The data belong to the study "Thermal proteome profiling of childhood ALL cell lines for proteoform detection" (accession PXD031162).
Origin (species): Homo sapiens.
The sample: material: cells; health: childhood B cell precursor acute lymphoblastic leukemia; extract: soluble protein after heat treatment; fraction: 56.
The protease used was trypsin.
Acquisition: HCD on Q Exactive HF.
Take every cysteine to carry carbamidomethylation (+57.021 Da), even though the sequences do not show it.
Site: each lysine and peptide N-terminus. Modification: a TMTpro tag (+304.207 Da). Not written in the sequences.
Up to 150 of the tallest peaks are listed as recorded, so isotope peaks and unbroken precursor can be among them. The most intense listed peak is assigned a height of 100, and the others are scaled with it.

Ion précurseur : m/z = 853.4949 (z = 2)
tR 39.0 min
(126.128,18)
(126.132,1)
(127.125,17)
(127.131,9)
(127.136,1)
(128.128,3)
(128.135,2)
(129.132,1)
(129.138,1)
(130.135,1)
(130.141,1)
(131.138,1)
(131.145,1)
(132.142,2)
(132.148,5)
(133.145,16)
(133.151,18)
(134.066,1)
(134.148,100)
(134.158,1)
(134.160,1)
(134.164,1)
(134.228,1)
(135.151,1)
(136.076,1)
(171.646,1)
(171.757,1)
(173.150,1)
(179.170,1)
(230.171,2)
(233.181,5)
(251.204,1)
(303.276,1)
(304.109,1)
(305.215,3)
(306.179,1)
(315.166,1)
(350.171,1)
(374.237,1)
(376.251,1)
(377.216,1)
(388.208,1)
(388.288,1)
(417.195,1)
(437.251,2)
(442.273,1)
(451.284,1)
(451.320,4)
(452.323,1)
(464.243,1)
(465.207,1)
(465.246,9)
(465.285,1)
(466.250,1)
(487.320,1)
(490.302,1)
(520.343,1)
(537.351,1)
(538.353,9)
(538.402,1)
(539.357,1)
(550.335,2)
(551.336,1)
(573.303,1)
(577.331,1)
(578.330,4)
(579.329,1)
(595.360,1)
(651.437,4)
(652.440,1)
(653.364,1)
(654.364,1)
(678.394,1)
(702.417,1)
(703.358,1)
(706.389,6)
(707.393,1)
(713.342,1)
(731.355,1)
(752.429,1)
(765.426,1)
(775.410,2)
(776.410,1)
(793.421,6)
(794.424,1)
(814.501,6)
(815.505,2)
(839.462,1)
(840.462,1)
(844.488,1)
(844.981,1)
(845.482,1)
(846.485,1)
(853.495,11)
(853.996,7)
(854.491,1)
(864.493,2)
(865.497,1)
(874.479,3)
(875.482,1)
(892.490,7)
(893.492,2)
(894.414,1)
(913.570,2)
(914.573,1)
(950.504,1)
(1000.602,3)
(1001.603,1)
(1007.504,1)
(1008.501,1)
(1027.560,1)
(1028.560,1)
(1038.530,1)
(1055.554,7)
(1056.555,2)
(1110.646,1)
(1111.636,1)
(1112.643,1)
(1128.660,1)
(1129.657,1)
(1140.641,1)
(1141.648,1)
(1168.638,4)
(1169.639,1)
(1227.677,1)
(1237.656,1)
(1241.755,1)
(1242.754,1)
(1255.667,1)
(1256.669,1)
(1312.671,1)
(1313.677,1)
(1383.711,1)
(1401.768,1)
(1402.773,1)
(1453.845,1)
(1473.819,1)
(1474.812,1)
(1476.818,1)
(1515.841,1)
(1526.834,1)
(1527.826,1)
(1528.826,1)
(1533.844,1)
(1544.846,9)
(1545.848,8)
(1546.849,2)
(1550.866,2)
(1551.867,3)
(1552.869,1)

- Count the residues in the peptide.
  A total of 9 residues.

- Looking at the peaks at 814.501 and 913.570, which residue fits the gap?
  The two peaks differ by 99.069; this matches valine (V), residue mass 99.068.

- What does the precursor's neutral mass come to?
  From (m/z − 1.00728) × 2 we get 1704.975 Da.

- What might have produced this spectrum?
  CIQSVYISK, near certain

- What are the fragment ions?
  126.13 = reporter ion, 126.13 = reporter ion, 127.13 = reporter ion, 127.13 = reporter ion, 127.14 = reporter ion, 128.13 = reporter ion, 128.14 = reporter ion, 129.13 = reporter ion, 129.14 = reporter ion, 130.14 = reporter ion, 130.14 = reporter ion, 131.14 = reporter ion, 131.15 = reporter ion, 132.14 = reporter ion, 132.15 = reporter ion, 133.15 = reporter ion, 133.15 = reporter ion, 134.15 = reporter ion, 134.16 = reporter ion, 134.16 = reporter ion, 135.15 = reporter ion, 136.08 = immonium Y, 305.22 = cleaved tag, 315.17 = int(QSV), 350.17 = int(SVY), 437.25 = a1, 451.32 = y1, 452.32 = y1+i, 465.25 = b1, 466.25 = b1+i, 520.34 = y2-H2O, 538.35 = y2, 539.36 = y2+i, 550.34 = a2, 551.34 = a2+i, 578.33 = b2, 579.33 = b2+i, 651.44 = y3, 652.44 = y3+i, 678.39 = a3, 706.39 = b3, 707.39 = b3+i, 765.43 = a4, 775.41 = b4-H2O, 776.41 = b4-H2O+i, 793.42 = b4, 794.42 = b4+i, 814.50 = y4, 815.51 = y4+i, 844.49 = parent-H2O^2, 844.98 = parent-NH3^2, 845.48 = parent-NH3^2+i, 853.50 = parent^2, 854.00 = parent^2+i, 854.49 = parent^2+2i, 864.49 = a5, 865.50 = a5+i, 874.48 = b5-H2O, 875.48 = b5-H2O+i, 892.49 = b5, 893.49 = b5+i, 913.57 = y5, 914.57 = y5+i, 1000.60 = y6, 1001.60 = y6+i, 1027.56 = a6, 1028.56 = a6+i, 1038.53 = b6-NH3, 1055.55 = b6, 1056.56 = b6+i, 1110.65 = y7-H2O, 1111.64 = y7-NH3, 1112.64 = y7-NH3+i, 1128.66 = y7, 1129.66 = y7+i, 1140.64 = a7, 1141.65 = a7+i, 1168.64 = b7, 1169.64 = b7+i, 1227.68 = a8, 1237.66 = b8-H2O, 1241.76 = y8, 1242.75 = y8+i, 1255.67 = b8, 1256.67 = b8+i

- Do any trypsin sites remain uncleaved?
  There are none.